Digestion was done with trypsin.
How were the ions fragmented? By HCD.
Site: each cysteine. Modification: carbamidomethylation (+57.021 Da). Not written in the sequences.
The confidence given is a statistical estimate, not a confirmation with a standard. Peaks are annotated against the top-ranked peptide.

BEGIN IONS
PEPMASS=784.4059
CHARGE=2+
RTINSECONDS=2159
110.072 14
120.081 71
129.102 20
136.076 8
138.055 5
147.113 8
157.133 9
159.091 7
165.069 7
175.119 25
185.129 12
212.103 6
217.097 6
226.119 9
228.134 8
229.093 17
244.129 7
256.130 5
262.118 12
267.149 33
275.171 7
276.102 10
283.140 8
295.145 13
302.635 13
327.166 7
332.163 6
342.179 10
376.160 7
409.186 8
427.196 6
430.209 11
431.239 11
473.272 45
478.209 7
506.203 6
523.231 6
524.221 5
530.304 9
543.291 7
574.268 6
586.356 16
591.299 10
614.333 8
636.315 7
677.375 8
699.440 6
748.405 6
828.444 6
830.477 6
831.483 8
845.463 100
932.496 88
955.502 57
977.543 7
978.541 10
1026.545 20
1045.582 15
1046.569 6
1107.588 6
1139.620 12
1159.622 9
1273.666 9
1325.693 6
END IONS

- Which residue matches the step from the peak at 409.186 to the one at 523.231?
  For a gap of 114.045, the match is asparagine (N), with residue mass 114.043.

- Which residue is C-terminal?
  R (arginine).

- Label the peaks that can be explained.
  175.119 is y1; 431.239 is y3; 530.304 is y4; 677.375 is y5; 748.405 is y6; 845.463 is y7; 932.496 is y8; 1045.582 is y9; 1159.622 is y10; 1273.666 is y11; 295.145 is b2; 409.186 is b3; 523.231 is b4; 636.315 is b5; 828.444 is y7-17; 506.203 is b4-17; 267.149 is a2; 228.134 is NL internal; 229.093 is NN internal; 256.130 is SPA internal; 262.118 is FN internal; 342.179 is NNL internal; 376.160 is FNN internal; 543.291 is PAFVQ internal; 120.081 is immonium F

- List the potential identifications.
  FFNNLSPAFVQQR
P(correct): 0.99
Likely interfering peptide: LAM(+15.99)QEFMILPTGAK (2+, m/z 783.41): 147.113 is y1; 185.129 is b2; 275.171 is y3; 332.163 is b3; 473.272 is y5; 586.356 is y6; 699.440 is y7; 830.477 is y8; 977.543 is y9